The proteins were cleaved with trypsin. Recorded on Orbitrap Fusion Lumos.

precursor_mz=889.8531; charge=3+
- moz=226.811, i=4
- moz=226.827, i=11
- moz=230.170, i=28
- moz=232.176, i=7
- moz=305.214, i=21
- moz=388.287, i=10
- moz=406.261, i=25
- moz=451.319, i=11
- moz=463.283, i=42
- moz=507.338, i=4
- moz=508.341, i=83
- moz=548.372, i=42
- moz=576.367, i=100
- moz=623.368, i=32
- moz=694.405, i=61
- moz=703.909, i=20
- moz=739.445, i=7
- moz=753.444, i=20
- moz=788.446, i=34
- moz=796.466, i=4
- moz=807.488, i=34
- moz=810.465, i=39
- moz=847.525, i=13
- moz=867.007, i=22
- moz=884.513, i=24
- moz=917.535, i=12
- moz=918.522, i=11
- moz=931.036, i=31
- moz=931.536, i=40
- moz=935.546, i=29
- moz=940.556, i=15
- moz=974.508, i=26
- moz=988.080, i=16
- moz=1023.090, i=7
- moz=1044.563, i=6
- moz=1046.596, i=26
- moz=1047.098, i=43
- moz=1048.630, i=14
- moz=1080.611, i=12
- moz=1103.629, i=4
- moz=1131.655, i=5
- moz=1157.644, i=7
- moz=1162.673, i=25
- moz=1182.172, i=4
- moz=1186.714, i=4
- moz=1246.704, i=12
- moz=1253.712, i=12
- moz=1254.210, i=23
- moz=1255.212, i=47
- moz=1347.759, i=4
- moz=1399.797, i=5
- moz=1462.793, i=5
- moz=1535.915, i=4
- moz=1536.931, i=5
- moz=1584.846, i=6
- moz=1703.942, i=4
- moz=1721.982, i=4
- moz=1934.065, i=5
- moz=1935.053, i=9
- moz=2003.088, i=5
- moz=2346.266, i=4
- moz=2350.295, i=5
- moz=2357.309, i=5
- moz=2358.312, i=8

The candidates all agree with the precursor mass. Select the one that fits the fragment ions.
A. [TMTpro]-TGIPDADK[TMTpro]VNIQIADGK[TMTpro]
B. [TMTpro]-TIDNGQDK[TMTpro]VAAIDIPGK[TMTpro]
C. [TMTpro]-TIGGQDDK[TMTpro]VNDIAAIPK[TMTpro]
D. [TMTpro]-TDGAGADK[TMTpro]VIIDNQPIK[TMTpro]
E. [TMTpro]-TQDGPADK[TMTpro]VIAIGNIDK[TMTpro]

(A)
Matched b and y fragment ions: 24 for A, 6 for B, 6 for C, 3 for D and 3 for E.

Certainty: secure, 99%
Labelled peaks:
  451.32 y1
  508.34 y2
  623.37 y3
  694.41 y4
  807.49 y5
  935.55 y6
  1048.63 y7
  1162.67 y8
  847.53 y10^2
  940.56 y12^2
  1046.60 y14^2
  1131.66 y16^2
  406.26 b1
  463.28 b2
  576.37 b3
  788.45 b5
  974.51 b7
  703.91 b8^2
  753.44 b9^2
  810.47 b10^2
  867.01 b11^2
  931.04 b12^2
  1023.09 b14^2
  1080.61 b15^2
  917.54 y6-H2O
  918.52 y6-NH3
  548.37 a3
  305.21 cleaved tag
  931.54 b12^2+i
  1047.10 y14^2+i